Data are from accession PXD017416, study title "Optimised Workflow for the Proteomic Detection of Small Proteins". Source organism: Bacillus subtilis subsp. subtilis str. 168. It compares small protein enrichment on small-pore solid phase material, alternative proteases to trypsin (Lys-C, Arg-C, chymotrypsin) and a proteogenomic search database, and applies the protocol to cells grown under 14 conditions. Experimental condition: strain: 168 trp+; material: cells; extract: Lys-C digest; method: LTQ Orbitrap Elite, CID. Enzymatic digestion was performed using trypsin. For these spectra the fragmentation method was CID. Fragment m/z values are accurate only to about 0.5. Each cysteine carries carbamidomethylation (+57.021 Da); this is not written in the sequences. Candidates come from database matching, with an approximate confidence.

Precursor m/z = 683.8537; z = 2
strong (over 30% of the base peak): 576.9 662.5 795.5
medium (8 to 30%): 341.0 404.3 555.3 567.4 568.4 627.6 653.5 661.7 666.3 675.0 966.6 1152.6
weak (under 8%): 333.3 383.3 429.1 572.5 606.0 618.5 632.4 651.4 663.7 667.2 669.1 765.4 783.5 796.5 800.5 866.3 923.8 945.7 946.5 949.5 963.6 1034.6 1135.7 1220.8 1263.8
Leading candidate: ITWK(+43.01)EVYAGEK (high)
PTMs: carbamylation on K4
Elemental formula: C63H95N15O19
Calculated monoisotopic mass: 1365.6929 Da
Intensity explained: 57%
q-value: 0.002
Source protein: Isocitrate dehydrogenase [NADP] (icd, P39126)
Location: 56-66
Protein's organism: Bacillus subtilis
Measured neutral mass: 1365.693 Da
Residues the ladder does not order: G9-E10
Labelled peaks: 333.3 (y3), 383.3 (b3-18), 404.3 (y4), 555.3 (b4-17), 567.4 (y5), 572.5 (b4), 576.9 (y9^2), 618.5 (y10-18^2), 627.6 (y10^2), 666.3 (y6), 667.2 (y6 13C), 675.0 (precursor-18^2), 783.5 (b6-17), 795.5 (y7), 796.5 (y7 13C), 800.5 (b6), 945.7 (b7-18), 949.5 (y8-17), 963.6 (b7), 966.6 (y8), 1034.6 (b8), 1135.7 (y9-17), 1152.6 (y9), 1220.8 (b10)